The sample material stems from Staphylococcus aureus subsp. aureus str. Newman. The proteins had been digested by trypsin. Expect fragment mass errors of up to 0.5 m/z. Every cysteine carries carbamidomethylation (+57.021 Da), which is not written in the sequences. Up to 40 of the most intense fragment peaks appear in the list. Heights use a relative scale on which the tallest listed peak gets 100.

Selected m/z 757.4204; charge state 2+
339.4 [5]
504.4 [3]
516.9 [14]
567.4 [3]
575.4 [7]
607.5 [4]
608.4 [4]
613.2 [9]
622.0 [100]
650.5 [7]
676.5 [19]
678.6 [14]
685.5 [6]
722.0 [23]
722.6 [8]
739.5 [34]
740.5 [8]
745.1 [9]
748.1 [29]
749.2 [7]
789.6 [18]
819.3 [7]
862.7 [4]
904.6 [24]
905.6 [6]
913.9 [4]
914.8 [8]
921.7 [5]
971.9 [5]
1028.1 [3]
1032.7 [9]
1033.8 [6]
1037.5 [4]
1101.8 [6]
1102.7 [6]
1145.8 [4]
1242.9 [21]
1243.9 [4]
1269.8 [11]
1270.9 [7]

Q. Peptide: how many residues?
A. 14 residues.

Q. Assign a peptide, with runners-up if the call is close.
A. SAIPLKDLTNTNAR
Confidence in the match: high

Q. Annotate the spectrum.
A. 516.9 -> y9++, 575.4 -> y5+, 613.2 -> y11-H2O++, 622.0 -> y11++, 676.5 -> y6+, 678.6 -> y12++, 789.6 -> y7+, 904.6 -> y8+, 905.6 -> y8+ 13C, 921.7 -> b9-H2O+, 1032.7 -> y9+, 1033.8 -> y9+ 13C, 1145.8 -> y10+, 1242.9 -> y11+, 1243.9 -> y11+ 13C